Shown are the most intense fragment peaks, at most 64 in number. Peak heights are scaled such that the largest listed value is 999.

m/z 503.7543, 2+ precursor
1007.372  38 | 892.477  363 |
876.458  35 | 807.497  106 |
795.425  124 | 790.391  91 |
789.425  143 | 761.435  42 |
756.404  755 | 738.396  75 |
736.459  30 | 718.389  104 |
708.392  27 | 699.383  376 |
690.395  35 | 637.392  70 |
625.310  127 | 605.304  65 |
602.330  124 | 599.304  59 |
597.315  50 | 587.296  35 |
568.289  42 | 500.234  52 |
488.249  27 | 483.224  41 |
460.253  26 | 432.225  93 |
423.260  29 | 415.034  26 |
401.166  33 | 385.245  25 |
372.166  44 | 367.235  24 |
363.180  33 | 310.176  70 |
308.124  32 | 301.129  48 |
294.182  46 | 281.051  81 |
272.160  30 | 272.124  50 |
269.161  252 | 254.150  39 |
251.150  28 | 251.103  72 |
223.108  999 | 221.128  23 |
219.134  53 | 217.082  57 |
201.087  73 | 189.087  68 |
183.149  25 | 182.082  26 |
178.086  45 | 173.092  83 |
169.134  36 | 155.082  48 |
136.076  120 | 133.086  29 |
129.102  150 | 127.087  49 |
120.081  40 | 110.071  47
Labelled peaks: {"y2": 269.16, "y3": 432.23, "y5": 602.33, "y6": 699.38, "y7": 756.40, "b2": 251.10, "b3": 308.12, "y2-H2O": 251.15, "a2": 223.11, "int GP-CO": 127.09, "int GP": 155.08, "int GPV": 254.15, "int YH": 301.13, "int AYH": 372.17, "int PVAYH": 568.29, "imm H": 110.07, "imm Y": 136.08}
Sequence: SYGPVAYHL (0.99)
PTMs: none
Calculated monoisotopic mass: 1005.4920 Da
Backbone bonds with an ion: 5 of 8
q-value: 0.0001
Protein match: Solute carrier family 52, riboflavin transporter, member 3 (SLC52A3, Q9NQ40)
Residues: 328-336
Species: Homo sapiens
Order taken from the database: S1-Y2, V5-A6, H8-L9
Further peaks fit a co-eluting peptide: AEAVTLIKY (2+, m/z 504.29): y1 182.08, b2 201.09, b3 272.12, y2 310.18, y3 423.26, y5 637.39, y6 736.46, y7 807.50

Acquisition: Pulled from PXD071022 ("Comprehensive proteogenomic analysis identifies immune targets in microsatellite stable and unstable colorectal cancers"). Sample species: Homo sapiens. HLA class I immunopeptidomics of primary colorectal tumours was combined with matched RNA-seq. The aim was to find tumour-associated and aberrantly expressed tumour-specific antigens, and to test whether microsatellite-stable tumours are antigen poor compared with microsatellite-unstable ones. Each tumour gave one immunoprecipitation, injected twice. Proteolytic digestion was not part of the sample preparation. Data acquired on Orbitrap Ascend.